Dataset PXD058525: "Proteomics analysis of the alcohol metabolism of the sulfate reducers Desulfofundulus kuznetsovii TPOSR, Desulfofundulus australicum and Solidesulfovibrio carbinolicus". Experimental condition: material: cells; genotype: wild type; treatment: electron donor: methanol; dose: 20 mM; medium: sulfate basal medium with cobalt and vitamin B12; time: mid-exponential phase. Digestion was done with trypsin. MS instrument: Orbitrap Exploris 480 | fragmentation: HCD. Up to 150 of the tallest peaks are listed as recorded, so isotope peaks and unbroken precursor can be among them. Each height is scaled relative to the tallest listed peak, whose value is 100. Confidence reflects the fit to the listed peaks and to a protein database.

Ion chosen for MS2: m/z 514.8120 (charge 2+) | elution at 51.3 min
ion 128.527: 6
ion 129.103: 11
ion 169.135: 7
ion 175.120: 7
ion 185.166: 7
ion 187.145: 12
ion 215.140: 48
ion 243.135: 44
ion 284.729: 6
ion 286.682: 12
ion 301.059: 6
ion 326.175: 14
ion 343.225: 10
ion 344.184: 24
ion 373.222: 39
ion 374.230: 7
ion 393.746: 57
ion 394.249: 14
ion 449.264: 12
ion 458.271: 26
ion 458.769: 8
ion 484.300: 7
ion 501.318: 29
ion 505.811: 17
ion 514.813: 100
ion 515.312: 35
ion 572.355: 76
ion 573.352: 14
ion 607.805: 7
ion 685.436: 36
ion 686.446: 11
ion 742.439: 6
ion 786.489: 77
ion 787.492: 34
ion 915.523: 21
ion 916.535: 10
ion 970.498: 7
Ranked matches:
* LETLAKPTR	0.99
Explained intensity: 87% | From protein: Chaperonin GroEL (groL, A0A4V0YRB5) | Specificity: one end was not made by the enzyme | Order not shown by the fragments: P7-T8
Peaks accounted for: y1 175.120, a2 215.140, b2 243.135, y5++ 286.682, b3-H2O 326.175, y6++ 343.225, b3 344.184, y3 373.222, y7++ 393.746, y7++ isotope 394.249, y8-H2O++ 449.264, y8++ 458.271, y8++ isotope 458.769, y4 501.318, precursor-H2O++ 505.811, precursor++ 514.813, precursor++ isotope 515.312, y5 572.355, y6 685.436, y6 isotope 686.446, y7 786.489, y7 isotope 787.492, y8 915.523